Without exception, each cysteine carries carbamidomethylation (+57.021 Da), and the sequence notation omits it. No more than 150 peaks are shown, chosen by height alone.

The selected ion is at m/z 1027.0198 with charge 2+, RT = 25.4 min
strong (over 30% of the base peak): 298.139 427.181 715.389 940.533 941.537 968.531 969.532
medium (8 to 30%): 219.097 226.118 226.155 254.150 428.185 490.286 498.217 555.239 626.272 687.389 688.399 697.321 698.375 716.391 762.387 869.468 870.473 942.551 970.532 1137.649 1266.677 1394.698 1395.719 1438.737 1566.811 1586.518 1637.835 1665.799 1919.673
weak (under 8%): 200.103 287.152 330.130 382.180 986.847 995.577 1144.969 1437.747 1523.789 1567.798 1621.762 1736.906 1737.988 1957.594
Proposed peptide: FRVSPQPGVPAEEAGAAVAAE
Chance of being right: 0.90
Chemical formula: C90H141N25O30 | Monoisotopic mass: 2052.0276 Da | Mass error: -1.3 ppm | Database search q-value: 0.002 | Measured neutral mass: 2052.025 Da
Assignments: int(AGA) at 200.103 | y2 at 219.097 | int(PGV) at 254.150 | b2-NH3 at 287.152 | int(PAE) at 298.139 | int(AEE) at 330.130 | int(PAEE) at 427.181 | int(PAEE) iso1 at 428.185 | b4 at 490.286 | int(PAEEA) at 498.217 | int(PAEEAG) at 555.239 | a6 at 687.389 | b6-NH3 at 698.375 | b6 at 715.389 | b6 iso1 at 716.391 | b8 at 869.468 | b8 iso1 at 870.473 | a9 at 940.533 | a9 iso1 at 941.537 | b9 at 968.531 | b13 at 1394.698

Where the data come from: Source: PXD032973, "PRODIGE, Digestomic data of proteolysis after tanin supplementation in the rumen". Material from Medicago x varia was analysed. No digest: the peptides were measured without adding a protease.